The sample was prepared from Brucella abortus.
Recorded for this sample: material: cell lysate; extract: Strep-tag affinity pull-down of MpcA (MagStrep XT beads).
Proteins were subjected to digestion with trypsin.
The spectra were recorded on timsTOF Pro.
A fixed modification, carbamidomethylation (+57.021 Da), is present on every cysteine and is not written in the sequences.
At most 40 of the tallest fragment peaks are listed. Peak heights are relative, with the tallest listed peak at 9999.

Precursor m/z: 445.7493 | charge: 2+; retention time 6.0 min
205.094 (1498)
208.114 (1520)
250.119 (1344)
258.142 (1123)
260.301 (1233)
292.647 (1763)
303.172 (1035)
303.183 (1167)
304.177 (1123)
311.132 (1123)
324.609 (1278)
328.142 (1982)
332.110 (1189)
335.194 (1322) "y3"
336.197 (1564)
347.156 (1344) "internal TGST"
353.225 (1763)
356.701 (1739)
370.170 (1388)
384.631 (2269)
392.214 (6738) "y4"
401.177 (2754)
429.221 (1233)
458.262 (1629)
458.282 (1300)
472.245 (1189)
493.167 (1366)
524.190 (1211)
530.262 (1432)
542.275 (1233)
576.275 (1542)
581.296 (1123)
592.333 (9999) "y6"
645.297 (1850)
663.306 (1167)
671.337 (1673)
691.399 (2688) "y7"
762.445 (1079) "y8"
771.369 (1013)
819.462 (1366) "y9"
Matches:
1. AGAVVTGSTK, 99%
Modified residues: none; Chemical formula: C37H67N11O14; Precursor mass error: -3.2 ppm; Intensity explained: 34%; Cleavages seen: 6 of 9; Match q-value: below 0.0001; Organism: Brucella abortus; Precursor neutral mass: 889.484 Da; Order not fixed by the main ion series: V5-T6, S8-K10